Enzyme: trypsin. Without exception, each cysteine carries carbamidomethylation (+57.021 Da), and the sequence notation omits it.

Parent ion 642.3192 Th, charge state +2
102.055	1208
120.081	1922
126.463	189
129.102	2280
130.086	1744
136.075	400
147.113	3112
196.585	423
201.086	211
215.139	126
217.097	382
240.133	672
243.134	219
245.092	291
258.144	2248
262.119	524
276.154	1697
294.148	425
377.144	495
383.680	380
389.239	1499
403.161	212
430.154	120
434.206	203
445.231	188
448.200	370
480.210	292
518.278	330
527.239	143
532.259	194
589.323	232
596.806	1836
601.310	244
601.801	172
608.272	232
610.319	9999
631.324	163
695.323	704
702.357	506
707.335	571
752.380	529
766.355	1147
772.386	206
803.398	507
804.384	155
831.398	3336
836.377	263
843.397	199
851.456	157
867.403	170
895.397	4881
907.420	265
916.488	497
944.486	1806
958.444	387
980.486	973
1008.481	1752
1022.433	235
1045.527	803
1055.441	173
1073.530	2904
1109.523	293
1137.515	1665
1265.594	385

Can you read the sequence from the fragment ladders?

The precursor appears at m/z 642.3192 with charge 2+; its neutral mass is 1282.624 Da.

Here is the y series, read from the C-terminus and starting from water plus a proton (19.018):
y1 147.113: +128.095 = K
y2 276.154: +129.041 = E
y3 389.239: +113.085 = L/I
y4 518.278: +129.039 = E
y5 589.323: +71.045 = A
y6 752.380: +163.057 = Y
y7 851.456: +99.076 = V
y8 980.486: +129.030 = E
From the last y ion to the intact peptide (MH+): 303.15 = a gap that fits M(+15.99) + R (order open)

The b-ion series, read from the N-terminus, with a start of 1.007 (one proton):
b(n) 532.259: +531.252 = a stretch that the mass alone does not identify
b(n) 695.323: +163.064 = Y
b(n) 766.355: +71.032 = A
b(n) 895.397: +129.042 = E
b(n) 1008.481: +113.084 = L/I
b(n) 1137.515: +129.034 = E
Interval from the last b ion to the full peptide (MH+ less H2O): 128.11 = K

Putting the steps together: [303.15]EVYAELEK. This is not a full sequence. L is written for L/I.

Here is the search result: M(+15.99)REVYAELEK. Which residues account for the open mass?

The gap of 303.15 is M(+15.99)R, calculated 303.137.
Calculated mass 1282.623 Da; observed 1282.624 Da.

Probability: 99%
Peaks accounted for:
102.055,immonium E
129.102,y1-H2O
130.086,y1-NH3
136.075,immonium Y
147.113,y1
258.144,y2-H2O
276.154,y2
383.680,b6²⁺
389.239,y3
448.200,b7²⁺
518.278,y4
532.259,b4
589.323,y5
610.319,parent-CH4SO²⁺
695.323,b5
702.357,b6-CH4SO
752.380,y6
766.355,b6
831.398,b7-CH4SO
851.456,y7
867.403,a7
895.397,b7
944.486,b8-CH4SO
980.486,y8
1008.481,b8
1073.530,b9-CH4SO
1109.523,a9
1137.515,b9
Likely co-fragmented peptide: FNDAEVQADM(+15.99)K, 2+, precursor 642.28. Ions: b2 262.119, y2 294.148, b3 377.144, y4 480.210, y5 608.272, y6 707.335, y7 836.377, y8 907.420